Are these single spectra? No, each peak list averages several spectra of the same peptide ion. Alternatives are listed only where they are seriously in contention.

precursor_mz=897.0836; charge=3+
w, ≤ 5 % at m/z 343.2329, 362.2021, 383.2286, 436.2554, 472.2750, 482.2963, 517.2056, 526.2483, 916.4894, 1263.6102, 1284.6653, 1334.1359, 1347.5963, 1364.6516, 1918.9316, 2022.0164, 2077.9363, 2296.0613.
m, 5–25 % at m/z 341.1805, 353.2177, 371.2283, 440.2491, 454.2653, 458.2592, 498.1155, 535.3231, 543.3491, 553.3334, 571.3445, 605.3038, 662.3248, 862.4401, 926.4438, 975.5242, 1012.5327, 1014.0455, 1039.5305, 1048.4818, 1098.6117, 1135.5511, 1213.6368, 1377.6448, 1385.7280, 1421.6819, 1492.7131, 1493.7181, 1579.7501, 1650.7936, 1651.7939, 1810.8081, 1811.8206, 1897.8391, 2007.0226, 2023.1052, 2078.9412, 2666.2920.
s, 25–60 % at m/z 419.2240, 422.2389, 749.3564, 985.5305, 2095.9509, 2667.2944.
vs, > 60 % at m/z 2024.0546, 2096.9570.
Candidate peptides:
- VASISLPT[Phospho]SCASAGTQC[Carbamidomethyl]LISGWGNTK	uncertain
- VASISLPTS[Phospho]CASAGTQC[Carbamidomethyl]LISGWGNTK	outside chance
Identified fragments, assuming the first: y7 749.36 | y4 419.22 | b5-H2O 440.25 | y13 1421.68 | b6-H2O 553.33 | y6 662.32 | b4-H2O 353.22 | y15 1579.75 | y8 862.44 | y14 isotope 1493.72 | y10 1135.55 | y16 isotope 1651.79 | b5 458.26 | b6 571.34 | y14 1492.71 | y16 1650.79 | y5 605.30 | b4 371.23 | a6 543.35 | y9 975.52 | y11 1263.61 | y3 362.20 | y12 1364.65 | a4 343.23

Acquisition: The sample originates from Escherichia coli. Method used for fragmentation: HCD.